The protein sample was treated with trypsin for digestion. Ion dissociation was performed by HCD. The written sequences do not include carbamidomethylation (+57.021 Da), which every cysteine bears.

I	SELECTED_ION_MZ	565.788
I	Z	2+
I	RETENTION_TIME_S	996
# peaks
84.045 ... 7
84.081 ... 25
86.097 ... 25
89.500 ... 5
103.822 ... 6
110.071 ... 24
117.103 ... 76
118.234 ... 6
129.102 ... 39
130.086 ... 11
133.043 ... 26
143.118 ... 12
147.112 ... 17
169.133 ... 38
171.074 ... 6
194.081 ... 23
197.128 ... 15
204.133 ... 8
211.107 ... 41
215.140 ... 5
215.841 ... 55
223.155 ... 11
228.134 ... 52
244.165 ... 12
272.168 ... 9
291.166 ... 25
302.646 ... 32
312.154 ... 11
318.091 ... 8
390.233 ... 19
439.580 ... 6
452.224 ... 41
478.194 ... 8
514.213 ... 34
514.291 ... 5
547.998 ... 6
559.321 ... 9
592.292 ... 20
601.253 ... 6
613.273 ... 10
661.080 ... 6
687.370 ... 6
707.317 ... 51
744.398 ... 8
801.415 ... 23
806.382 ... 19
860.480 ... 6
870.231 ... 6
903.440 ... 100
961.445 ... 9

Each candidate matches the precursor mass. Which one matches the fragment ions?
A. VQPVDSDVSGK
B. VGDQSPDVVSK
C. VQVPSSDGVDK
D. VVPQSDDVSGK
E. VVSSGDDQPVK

A, that is, VQPVDSDVSGK. Number of matched b and y ions: 10 for A, 1 for B, 5 for C, 5 for D and 1 for E.

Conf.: very high, 99%
Fragment assignments: [(147.112, "y1 +K"), (204.133, "y2 +G"), (291.166, "y3 +S"), (390.233, "y4 +V"), (592.292, "y6 +SD"), (707.317, "y7 +D"), (806.382, "y8 +V"), (903.440, "y9 +P"), (452.224, "y9(2+)"), (228.134, "b2 +VQ"), (129.102, "y1-H2O"), (130.086, "y1-NH3"), (211.107, "b2-NH3"), (312.154, "internal-PVD"), (318.091, "internal-DSD"), (514.213, "internal-PVDSD"), (84.045, "imm Q-NH3"), (84.081, "imm K-NH3")]